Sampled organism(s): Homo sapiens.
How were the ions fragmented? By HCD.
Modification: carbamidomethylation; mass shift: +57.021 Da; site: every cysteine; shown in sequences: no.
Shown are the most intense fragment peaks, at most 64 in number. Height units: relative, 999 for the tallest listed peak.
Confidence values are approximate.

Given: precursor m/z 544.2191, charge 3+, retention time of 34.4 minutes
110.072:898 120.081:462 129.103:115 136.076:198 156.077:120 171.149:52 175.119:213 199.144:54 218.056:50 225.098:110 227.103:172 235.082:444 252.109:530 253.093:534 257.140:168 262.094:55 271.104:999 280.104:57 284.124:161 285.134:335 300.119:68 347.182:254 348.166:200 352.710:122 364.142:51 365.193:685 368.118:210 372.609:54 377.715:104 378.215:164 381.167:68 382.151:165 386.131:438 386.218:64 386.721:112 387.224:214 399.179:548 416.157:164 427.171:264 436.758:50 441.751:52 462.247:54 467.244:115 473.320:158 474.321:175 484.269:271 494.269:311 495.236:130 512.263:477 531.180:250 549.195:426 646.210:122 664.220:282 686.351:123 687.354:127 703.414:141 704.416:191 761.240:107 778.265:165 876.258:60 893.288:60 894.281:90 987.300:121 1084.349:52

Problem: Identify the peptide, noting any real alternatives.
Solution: INHFPEDNDYDHD (99%)

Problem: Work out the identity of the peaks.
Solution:
ion	m/z
y(2)	271.104
H immonium	110.072
b(3)	365.193
int NHF	399.179
y(2)-18	253.093
int NH	252.109
b(4)	512.263
F immonium	120.081
y(3)	386.131
y(4)	549.195
int HF	285.134
y(5)	664.220
a(4)	484.269
b(3)-18	347.182
y(4)-18	531.180
y(3)-18	368.118
b(3)-17	348.166
Y immonium	136.076
int PE	227.103
int HF-28	257.140
y(6)	778.265
int YDH	416.157
b(4)-17	495.236
y(5)-18	646.210
y(6)-17	761.240
y(7)	893.288
y(7)-17	876.258